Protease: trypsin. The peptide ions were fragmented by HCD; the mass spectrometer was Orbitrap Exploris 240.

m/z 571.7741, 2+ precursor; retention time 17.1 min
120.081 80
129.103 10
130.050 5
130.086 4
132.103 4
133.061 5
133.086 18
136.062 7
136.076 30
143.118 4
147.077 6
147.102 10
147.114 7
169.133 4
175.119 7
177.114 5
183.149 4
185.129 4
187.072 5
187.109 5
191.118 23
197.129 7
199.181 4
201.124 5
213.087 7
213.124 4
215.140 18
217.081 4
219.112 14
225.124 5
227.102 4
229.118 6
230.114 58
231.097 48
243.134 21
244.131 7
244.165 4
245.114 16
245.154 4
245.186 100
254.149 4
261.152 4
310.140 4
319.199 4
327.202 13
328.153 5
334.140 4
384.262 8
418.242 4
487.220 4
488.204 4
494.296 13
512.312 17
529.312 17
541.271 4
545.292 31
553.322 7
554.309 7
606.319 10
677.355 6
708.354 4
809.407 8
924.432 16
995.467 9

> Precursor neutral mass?
The value is 1141.534 Da, the product of (m/z − 1.00728) and 2.

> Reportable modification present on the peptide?
No modifications to list.

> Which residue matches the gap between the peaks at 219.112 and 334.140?
Gap 115.028: aspartate (D), residue mass 115.027.

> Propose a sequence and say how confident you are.
* FADTYPETAK (very high, 99%)

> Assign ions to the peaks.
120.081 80 immonium F
129.103 10 y1-H2O
130.050 5 none
130.086 4 y1-NH3
132.103 4 none
133.061 5 none
133.086 18 none
136.062 7 none
136.076 30 immonium Y
143.118 4 none
147.077 6 none
147.102 10 none
147.114 7 y1
169.133 4 none
175.119 7 none
177.114 5 none
183.149 4 none
185.129 4 none
187.072 5 none
187.109 5 none
191.118 23 a2
197.129 7 none
199.181 4 none
201.124 5 y2-NH3
213.087 7 none
213.124 4 none
215.140 18 none
217.081 4 none
219.112 14 b2
225.124 5 none
227.102 4 none
229.118 6 none
230.114 58 none
231.097 48 none
243.134 21 none
244.131 7 none
244.165 4 none
245.114 16 none
245.154 4 none
245.186 100 none
254.149 4 none
261.152 4 none
310.140 4 int(PET-H2O)
319.199 4 y3
327.202 13 none
328.153 5 int(PET)
334.140 4 b3
384.262 8 none
418.242 4 none
487.220 4 none
488.204 4 none
494.296 13 none
512.312 17 none
529.312 17 none
541.271 4 none
545.292 31 y5
553.322 7 none
554.309 7 none
606.319 10 none
677.355 6 none
708.354 4 y6
809.407 8 y7
924.432 16 y8
995.467 9 y9

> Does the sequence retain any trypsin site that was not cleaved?
Missed cleavages: none.

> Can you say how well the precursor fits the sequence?
Theory gives m/z 571.7719; the error is then +3.9 ppm.